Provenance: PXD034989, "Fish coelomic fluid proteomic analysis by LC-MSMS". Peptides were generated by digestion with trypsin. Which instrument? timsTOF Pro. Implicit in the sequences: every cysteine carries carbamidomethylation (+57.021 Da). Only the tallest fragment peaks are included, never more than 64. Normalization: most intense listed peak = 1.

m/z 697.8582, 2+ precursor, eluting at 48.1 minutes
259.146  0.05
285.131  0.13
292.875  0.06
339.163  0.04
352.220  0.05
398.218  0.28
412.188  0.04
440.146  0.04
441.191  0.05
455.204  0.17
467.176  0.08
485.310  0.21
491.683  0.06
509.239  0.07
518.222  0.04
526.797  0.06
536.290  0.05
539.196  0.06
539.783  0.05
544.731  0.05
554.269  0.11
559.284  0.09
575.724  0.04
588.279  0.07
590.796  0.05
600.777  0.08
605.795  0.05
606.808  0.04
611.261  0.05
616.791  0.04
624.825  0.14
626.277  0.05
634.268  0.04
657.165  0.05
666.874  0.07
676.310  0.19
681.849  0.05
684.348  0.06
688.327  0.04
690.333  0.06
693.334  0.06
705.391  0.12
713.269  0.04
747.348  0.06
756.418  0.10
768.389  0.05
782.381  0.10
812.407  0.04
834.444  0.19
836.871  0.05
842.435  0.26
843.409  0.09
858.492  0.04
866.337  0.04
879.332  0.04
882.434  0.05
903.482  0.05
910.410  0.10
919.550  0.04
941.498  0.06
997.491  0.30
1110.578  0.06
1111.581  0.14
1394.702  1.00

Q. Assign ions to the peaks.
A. y4 = 485.310; y6 = 705.391; y7 = 834.444; y8 = 997.491; y9 = 1110.578; b2 = 285.131; b3 = 398.218; b5 = 690.333; b6 = 747.348; b7 = 910.410; precursor = 1394.702

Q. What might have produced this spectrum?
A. FHLYEGYPIQK
Match confidence: almost certain, 99%

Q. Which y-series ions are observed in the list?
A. y4, y6, y7, y8 and y9.

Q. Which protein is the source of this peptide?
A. Purine nucleoside phosphorylase (LOC113111411, A0A6P6QI32, Carassius auratus), residues 89 to 99; it is shared, with other genes numbering 26.